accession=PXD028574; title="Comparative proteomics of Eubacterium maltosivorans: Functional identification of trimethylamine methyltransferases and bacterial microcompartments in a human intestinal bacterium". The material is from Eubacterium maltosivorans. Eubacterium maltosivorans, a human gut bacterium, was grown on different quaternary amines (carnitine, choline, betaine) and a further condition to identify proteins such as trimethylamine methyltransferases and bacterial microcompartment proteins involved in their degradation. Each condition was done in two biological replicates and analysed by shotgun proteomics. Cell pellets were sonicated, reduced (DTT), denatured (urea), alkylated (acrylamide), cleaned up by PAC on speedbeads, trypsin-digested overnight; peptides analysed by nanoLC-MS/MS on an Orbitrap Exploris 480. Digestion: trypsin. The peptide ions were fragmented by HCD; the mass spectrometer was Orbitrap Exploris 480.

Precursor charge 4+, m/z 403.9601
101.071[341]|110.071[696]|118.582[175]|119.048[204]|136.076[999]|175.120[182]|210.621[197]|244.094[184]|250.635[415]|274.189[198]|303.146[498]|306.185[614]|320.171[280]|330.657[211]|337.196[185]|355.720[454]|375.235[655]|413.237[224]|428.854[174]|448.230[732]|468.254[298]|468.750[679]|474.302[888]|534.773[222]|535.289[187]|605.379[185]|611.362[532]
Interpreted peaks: Q immonium at 101.071; H immonium at 110.071; Y immonium at 136.076; y1 at 175.120; internal DQ at 244.094; y2 at 274.189; b2-NH3 at 303.146; y5(2+) at 306.185; b2 at 320.171; b5(2+) at 330.657; y6(2+) at 355.720; y3 at 375.235; y7(2+) at 413.237; b3 at 448.230; y8-H2O(2+) at 468.254; y8-NH3(2+) at 468.750; y4 at 474.302; y9(2+) at 534.773; y5 at 611.362
Likeliest peptide: YRQPDQDVHVTVR
Estimated confidence: 99%
Mods: none
Precursor error: -0.3 ppm
Matched intensity: 84%
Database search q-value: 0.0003
Protein match: tRNA-specific 2-thiouridylase MnmA (mnmA, A0A4P9C7C0)
Protein positions: 305-317
Protein's organism: Eubacterium maltosivorans
Order taken from the database: Y1-R2